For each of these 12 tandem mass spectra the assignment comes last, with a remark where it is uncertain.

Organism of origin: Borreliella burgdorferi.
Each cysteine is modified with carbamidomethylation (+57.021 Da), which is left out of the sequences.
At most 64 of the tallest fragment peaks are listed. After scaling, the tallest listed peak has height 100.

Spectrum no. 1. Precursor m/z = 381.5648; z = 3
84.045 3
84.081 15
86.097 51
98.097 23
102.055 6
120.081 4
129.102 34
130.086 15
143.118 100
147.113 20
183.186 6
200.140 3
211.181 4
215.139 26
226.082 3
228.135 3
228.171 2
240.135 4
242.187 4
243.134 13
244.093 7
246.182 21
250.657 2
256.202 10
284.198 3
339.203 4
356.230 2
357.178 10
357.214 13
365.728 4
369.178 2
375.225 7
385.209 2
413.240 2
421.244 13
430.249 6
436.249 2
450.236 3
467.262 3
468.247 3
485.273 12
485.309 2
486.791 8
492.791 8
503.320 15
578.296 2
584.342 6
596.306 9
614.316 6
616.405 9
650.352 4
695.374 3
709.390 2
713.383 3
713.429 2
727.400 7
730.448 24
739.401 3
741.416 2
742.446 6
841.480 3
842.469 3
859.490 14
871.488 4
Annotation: 147.113 [y1], 246.182 [y2], 375.225 [y3], 616.405 [y5], 859.490 [y8], 430.249 [y8(2+)], 486.791 [y9(2+)], 284.198 [b2], 129.102 [y1-H2O], 130.086 [y1-NH3], 228.171 [y2-H2O], 357.214 [y3-H2O], 841.480 [y8-H2O], 842.469 [y8-NH3], 421.244 [y8-H2O(2+)], 143.118 [a1], 256.202 [a2], 215.139 [int. LE-CO], 242.187 [int. KL], 243.134 [int. LE], 244.093 [int. AN(deam)G], 357.178 [int. LAN(deam)G], 84.045 [immonium E-H2O], 84.081 [immonium K-NH3], 86.097 [immonium L/I], 102.055 [immonium E]
Peptide call: (ac)-KLAN(deam)GKLEVK
P(correct): 0.95
Also possible: none found

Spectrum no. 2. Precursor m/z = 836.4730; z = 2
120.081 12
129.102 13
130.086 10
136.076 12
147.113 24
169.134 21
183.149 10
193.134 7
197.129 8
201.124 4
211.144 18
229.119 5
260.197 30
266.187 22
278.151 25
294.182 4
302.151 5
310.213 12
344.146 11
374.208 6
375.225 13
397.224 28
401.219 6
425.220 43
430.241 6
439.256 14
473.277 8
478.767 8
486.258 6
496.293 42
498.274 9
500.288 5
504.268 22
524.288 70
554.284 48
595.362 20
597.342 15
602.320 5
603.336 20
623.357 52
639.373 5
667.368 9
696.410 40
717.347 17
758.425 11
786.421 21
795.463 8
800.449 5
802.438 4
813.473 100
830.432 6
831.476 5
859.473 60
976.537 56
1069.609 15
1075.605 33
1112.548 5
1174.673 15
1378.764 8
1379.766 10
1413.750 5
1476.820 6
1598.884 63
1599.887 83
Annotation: nothing assigned
Peptide call: no reliable match

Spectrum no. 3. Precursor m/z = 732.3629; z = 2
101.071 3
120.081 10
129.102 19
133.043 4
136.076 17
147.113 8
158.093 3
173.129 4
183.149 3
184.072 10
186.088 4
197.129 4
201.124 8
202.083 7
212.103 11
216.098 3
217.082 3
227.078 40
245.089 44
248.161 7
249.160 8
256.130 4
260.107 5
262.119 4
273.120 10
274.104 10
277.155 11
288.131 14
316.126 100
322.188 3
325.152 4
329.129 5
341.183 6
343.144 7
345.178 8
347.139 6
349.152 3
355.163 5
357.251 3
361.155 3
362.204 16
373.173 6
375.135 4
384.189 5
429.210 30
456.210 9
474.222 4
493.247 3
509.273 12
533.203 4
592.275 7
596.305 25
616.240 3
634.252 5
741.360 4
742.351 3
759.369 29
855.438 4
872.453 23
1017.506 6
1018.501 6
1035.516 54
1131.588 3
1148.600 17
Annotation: 147.113 [y1], 248.161 [y2], 362.204 [y3], 509.273 [y4], 596.305 [y5], 759.369 [y6], 872.453 [y7], 1035.516 [y8], 1148.600 [y9], 129.102 [y1-H2O], 345.178 [y3-NH3], 741.360 [y6-H2O], 1017.506 [y8-H2O], 217.082 [a2], 216.098 [int. NT], 249.160 [int. IY-CO], 262.119 [int. FN], 277.155 [int. IY], 349.152 [int. SFN], 120.081 [immonium F], 136.076 [immonium Y], 742.351 [y6-H2O+i], 1018.501 [y8-H2O+i]
Peptide call: (ac)-SN(deam)AIYLYSFNTK
P(correct): 0.90
Also possible: none found

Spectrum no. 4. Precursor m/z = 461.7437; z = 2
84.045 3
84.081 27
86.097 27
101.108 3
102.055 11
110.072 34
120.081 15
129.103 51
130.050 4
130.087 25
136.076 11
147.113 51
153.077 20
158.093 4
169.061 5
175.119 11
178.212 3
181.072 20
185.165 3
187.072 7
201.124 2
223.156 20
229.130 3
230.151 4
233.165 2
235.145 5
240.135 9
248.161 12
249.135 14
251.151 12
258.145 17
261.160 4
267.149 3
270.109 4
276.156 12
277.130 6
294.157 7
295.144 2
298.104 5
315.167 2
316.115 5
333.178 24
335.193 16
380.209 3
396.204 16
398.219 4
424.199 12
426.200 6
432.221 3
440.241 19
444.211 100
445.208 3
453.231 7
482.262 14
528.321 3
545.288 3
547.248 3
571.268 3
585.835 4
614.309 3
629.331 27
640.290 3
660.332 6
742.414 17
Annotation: 147.113 [y1], 248.161 [y2], 335.193 [y3], 482.262 [y4], 629.331 [y5], 315.167 [y5(2+)], 742.414 [y6], 294.157 [b4(2+)], 129.103 [y1-H2O], 130.087 [y1-NH3], 230.151 [y2-H2O], 84.081 [immonium K-NH3], 86.097 [immonium L/I], 101.108 [immonium K], 110.072 [immonium H], 120.081 [immonium F]
Peptide call: (ac)-HIFFSTK at M+1
P(correct): 0.90
Also possible: none found

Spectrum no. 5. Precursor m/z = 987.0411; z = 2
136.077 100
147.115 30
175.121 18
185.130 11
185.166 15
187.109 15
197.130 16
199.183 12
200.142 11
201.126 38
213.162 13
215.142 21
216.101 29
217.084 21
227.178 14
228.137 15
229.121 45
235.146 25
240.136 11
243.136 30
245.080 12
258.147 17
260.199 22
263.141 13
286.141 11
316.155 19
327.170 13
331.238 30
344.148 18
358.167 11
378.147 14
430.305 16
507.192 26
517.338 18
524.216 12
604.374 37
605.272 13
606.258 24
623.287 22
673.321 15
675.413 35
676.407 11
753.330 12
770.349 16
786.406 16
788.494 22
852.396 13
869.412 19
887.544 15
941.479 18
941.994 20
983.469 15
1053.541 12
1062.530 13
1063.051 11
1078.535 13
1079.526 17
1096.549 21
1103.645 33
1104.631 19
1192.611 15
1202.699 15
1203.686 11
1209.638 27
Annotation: nothing assigned
Peptide call: none found

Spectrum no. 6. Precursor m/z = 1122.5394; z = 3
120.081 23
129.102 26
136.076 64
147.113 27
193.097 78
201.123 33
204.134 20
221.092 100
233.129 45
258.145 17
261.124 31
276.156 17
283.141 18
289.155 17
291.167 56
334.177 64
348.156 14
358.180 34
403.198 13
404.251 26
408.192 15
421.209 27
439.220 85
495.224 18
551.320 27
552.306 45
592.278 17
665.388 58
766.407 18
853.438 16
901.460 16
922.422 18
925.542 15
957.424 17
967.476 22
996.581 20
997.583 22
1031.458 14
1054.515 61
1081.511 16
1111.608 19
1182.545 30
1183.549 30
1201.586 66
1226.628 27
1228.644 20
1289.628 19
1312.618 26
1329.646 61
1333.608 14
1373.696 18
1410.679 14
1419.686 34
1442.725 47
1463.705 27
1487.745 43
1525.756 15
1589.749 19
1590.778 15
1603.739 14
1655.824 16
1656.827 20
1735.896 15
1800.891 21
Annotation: nothing assigned
Peptide call: none found

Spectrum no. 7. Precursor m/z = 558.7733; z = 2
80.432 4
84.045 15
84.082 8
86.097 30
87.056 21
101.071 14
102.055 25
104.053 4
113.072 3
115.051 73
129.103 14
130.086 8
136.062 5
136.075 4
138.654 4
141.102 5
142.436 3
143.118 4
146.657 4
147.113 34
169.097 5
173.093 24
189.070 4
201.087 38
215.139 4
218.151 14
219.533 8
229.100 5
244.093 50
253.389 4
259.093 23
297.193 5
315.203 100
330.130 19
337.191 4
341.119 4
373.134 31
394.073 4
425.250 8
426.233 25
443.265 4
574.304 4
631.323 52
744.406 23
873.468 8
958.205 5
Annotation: 147.113 [y1], 218.151 [y2], 315.203 [y3], 443.265 [y4], 574.304 [y5], 631.323 [y6], 744.406 [y7], 129.103 [y1-H2O], 130.086 [y1-NH3], 297.193 [y3-H2O], 425.250 [y4-H2O], 426.233 [y4-NH3], 141.102 [int. PA-CO], 169.097 [int. PA], 189.070 [int. GM], 259.093 [int. EE], 84.045 [immonium E-H2O], 84.082 [immonium K-NH3], 86.097 [immonium L/I], 101.071 [immonium Q], 102.055 [immonium E], 104.053 [immonium M]
Peptide call: (ac)-AEELGMQPAK at M+1
P(correct): 0.99
Also possible: none found

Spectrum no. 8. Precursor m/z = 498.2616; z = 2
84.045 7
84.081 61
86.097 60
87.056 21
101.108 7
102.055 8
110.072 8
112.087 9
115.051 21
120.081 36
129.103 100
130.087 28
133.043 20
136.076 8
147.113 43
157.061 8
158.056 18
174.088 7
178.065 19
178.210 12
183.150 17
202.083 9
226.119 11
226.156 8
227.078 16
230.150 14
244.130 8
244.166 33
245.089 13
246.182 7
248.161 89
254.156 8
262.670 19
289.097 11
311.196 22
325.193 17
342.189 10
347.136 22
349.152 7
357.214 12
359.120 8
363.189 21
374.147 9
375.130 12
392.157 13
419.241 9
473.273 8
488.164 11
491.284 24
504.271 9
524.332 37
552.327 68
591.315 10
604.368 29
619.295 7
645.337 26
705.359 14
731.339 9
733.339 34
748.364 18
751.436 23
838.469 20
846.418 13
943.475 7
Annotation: 147.113 [y1], 248.161 [y2], 363.189 [y3], 491.284 [y4], 604.368 [y5], 751.436 [y6], 838.469 [y7], 129.103 [y1-H2O], 130.087 [y1-NH3], 230.150 [y2-H2O], 473.273 [y4-H2O], 357.214 [int. IKD], 84.081 [immonium K-NH3], 86.097 [immonium L/I], 101.108 [immonium K], 120.081 [immonium F]
Peptide call: (ac)-N(deam)SFIKDTK
P(correct): 0.85
Also possible: (ac)-NSFIKDTK at M+1 (0.05)
The extra dalton could be deamidation or an isotope peak.

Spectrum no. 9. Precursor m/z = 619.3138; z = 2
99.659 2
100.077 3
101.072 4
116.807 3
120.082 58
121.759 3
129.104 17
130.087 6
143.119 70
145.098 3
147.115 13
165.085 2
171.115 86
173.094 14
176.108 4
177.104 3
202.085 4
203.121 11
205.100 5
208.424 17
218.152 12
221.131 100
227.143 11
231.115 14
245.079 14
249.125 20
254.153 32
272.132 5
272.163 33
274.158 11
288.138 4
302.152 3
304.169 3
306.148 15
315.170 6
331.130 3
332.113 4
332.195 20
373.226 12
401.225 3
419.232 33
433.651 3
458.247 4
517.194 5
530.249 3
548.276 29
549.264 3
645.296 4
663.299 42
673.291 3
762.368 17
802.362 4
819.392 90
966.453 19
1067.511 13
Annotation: 762.368 [y6], 966.453 [y8], 1067.511 [y9], 171.115 [b1], 272.163 [b2], 419.232 [b3], 819.392 [b7], 100.077 [y1-H2O], 254.153 [b2-H2O], 401.225 [b3-H2O], 458.247 [b4-H2O], 802.362 [b7-NH3], 143.119 [a1], 177.104 [int. FG-CO], 205.100 [int. FG], 221.131 [int. TF-CO], 231.115 [int. TF-H2O], 249.125 [int. TF], 274.158 [int. W(ox)V-CO], 288.138 [int. TFG-H2O], 302.152 [int. W(ox)V], 306.148 [int. TFG], 120.082 [immonium F]
Peptide call: (ac)-KTFGN(deam)LDW(ox)VV
P(correct): 0.90
Also possible: (ac)-KTFGNLDW(ox)VV at M+1 (0.05)
The extra dalton could be deamidation or an isotope peak.

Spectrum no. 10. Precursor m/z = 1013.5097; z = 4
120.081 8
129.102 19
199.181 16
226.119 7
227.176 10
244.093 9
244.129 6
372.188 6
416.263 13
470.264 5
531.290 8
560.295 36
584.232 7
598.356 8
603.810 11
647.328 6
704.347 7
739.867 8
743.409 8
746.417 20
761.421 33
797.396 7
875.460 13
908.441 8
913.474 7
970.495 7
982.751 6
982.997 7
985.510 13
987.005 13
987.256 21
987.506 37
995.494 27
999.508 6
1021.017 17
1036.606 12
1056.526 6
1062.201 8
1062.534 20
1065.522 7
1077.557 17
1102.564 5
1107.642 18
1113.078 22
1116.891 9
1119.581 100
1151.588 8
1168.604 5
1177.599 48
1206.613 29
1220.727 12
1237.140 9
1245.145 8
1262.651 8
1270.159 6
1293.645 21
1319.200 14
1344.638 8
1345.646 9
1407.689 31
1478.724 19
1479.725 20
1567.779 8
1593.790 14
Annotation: nothing assigned
Peptide call: unidentified

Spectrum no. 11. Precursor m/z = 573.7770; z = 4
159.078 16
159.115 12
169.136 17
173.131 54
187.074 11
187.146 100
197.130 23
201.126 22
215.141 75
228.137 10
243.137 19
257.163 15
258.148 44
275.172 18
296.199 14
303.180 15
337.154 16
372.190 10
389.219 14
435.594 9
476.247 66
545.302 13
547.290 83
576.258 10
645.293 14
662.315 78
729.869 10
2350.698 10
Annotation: nothing assigned
Peptide call: unassigned

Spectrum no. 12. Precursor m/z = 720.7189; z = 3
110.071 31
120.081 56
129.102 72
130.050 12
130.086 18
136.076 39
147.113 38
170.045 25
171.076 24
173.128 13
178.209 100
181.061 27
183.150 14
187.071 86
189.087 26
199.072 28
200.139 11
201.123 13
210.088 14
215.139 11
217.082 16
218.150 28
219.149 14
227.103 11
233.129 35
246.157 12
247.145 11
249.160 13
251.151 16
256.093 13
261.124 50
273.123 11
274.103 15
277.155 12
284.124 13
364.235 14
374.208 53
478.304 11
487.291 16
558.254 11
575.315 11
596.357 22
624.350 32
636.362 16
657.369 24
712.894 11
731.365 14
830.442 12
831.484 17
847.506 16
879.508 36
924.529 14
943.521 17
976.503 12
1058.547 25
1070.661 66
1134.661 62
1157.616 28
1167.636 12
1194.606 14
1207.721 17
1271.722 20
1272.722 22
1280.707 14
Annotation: 147.113 [y1], 218.150 [y2], 478.304 [y4], 924.529 [y8], 1134.661 [y10], 1271.722 [y11], 636.362 [y11(2+)], 879.508 [y15(2+)], 217.082 [b2], 274.103 [b3], 129.102 [y1-H2O], 130.086 [y1-NH3], 200.139 [y2-H2O], 201.123 [y2-NH3], 1070.661 [y10-CH4SO], 1207.721 [y11-CH4SO], 847.506 [y15-CH4SO(2+)], 199.072 [b2-H2O], 256.093 [b3-H2O], 189.087 [a2], 284.124 [int. GEP], 364.235 [int. IIH], 374.208 [int. PYI], 487.291 [int. PYII], 624.350 [int. PYIIH], 657.369 [int. PIM(ox)VSL], 110.071 [immonium H], 120.081 [immonium F], 136.076 [immonium Y], 1272.722 [y11+i]
Peptide call: ESGEPYIIHPIM(ox)VSLFLAK
P(correct): 0.99
Also possible: none found